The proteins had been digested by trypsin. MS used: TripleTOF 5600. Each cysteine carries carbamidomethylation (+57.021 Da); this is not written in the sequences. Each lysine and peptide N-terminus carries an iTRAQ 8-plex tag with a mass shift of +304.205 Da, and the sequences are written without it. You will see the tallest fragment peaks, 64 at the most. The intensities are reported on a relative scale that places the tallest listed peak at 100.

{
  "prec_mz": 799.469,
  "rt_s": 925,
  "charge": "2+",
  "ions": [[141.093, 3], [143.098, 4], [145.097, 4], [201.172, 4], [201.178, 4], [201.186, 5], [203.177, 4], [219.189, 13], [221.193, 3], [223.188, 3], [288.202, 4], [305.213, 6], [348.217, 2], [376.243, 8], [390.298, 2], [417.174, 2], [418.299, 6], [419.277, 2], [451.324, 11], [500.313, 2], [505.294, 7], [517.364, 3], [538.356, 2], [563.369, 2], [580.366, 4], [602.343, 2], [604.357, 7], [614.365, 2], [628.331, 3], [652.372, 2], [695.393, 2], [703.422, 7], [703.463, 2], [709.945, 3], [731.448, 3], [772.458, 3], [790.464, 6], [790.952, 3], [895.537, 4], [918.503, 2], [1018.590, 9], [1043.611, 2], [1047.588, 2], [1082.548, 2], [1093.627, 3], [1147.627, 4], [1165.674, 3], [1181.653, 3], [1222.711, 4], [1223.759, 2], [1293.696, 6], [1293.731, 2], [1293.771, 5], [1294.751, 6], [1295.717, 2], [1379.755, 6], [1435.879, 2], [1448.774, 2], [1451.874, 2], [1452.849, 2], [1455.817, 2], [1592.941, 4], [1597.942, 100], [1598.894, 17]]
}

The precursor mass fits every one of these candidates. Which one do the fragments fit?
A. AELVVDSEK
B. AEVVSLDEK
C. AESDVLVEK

Best fit: B

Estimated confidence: 99%
Annotation: 451.324 is y1 | 580.366 is y2 | 695.393 is y3 | 1093.627 is y7 | 376.243 is b1 | 505.294 is b2 | 604.357 is b3 | 703.422 is b4 | 790.464 is b5 | 1018.590 is b7 | 1147.627 is b8 | 772.458 is b5-H2O | 790.952 is precursor-NH3++ | 1597.942 is precursor | 305.213 is whole tag